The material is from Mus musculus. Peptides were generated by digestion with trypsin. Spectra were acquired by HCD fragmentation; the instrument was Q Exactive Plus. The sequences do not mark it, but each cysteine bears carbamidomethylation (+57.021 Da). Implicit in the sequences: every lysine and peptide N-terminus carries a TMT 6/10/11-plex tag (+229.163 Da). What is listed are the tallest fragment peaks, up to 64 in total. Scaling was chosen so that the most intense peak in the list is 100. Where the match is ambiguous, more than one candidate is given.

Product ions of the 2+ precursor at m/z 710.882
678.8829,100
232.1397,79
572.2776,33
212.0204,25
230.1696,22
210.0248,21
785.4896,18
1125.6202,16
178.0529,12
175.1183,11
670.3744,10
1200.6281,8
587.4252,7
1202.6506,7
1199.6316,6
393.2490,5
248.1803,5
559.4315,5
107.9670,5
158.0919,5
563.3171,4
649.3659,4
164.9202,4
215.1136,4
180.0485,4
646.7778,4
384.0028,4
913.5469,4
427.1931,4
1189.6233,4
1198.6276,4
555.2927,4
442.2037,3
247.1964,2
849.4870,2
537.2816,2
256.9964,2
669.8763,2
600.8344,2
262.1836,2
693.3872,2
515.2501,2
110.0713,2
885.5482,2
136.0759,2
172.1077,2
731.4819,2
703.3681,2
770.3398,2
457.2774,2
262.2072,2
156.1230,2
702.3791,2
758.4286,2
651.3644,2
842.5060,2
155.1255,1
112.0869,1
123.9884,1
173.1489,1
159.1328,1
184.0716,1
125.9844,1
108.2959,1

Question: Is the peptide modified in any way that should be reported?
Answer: Yes, list oxidation on M2.

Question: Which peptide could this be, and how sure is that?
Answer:
- KM(ox)DGAPDGR - 98%

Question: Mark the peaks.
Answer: Imm-R-17 112.09, y1-17 158.09, y1 175.12, y2-17 215.11, whole tag 230.17, y2 232.14, y4-17 427.19, y5 515.25, a1 559.43, y6 572.28, b1 587.43, precursor-64(2+) 678.88, y8-64 770.34, b3-64 785.49, b4-64 842.51, b3 849.49, b5-64 913.55, b7-64 1125.62, b7 1189.62

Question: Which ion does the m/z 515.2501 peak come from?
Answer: m/z 515.2501 is y5: the last 5 residues (APDGR), charge 1+.

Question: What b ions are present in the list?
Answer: b1, b3 and b7.